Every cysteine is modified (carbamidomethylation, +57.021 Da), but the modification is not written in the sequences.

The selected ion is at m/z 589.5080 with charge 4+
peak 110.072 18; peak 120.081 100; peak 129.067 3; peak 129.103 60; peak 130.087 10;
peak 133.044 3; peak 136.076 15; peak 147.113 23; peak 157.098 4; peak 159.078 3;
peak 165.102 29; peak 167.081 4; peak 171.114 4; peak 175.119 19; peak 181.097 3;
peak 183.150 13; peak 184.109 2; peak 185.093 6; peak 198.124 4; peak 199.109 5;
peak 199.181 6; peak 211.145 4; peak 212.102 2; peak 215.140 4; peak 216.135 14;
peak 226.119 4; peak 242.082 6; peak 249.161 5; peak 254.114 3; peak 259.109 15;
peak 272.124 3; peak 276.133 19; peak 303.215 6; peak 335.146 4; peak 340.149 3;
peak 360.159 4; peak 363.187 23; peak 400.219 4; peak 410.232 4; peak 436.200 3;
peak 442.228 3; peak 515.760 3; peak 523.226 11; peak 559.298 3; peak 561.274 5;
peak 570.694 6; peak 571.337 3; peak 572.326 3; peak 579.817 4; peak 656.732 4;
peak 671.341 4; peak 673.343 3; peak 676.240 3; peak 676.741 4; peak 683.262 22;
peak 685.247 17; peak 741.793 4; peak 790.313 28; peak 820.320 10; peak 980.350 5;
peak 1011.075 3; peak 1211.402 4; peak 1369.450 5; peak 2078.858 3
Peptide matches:
- FQTPSSKPLGTACCHCTSCR | 99%
Modifications: only the fixed ones; Monoisotopic mass: 2354.0024 Da; Precursor mass error: +0.2 ppm; Explained intensity: 60%; Cleavages seen: 14 of 19; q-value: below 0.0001; Order taken from the database: F1-Q2, T3-S5, S6-K7, T17-S18
Ions assigned: y1 175.119, y2 335.146, y4 523.226, y5 683.262, y6 820.320, y7 980.350, y8²⁺ 570.694, y9 1211.402, y10²⁺ 656.732, y11²⁺ 685.247, y12²⁺ 741.793, y13²⁺ 790.313, b2 276.133, b5 561.274, y11-H2O²⁺ 676.240, y11-NH3²⁺ 676.741, b2-NH3 259.109, b3-NH3 360.159, PS-CO internal 157.098, GT internal 159.078, PS-H2O internal 167.081, LG internal 171.114, TP-H2O internal 181.097, PL-CO internal 183.150, PS internal 185.093, SK-H2O internal 198.124, TP internal 199.109, PL internal 211.145, SK internal 216.135, PSS-H2O internal 254.114, PSS internal 272.124, PSSK internal 400.219, imm(H) 110.072, imm(F) 120.081, imm(C(cam)) 133.044

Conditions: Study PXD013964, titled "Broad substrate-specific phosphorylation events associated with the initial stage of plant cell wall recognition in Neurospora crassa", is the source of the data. The specimen is from Neurospora crassa. Mycelia lysed, reduced, alkylated, trypsin digested, C18 desalted; 200 µg peptides enriched for phosphopeptides by Fe3+-NTA IMAC; label-free LC-MS/MS on Q Exactive (HF) for global and phospho-proteome. Sample conditions: strain: FGSC 2489; genotype: wild type; medium: Vogel's salts, pre-grown on 2% sucrose; treatment: cellobiose; dose: 0.5%; time: 2 minute. Enzyme used for proteolysis: trypsin.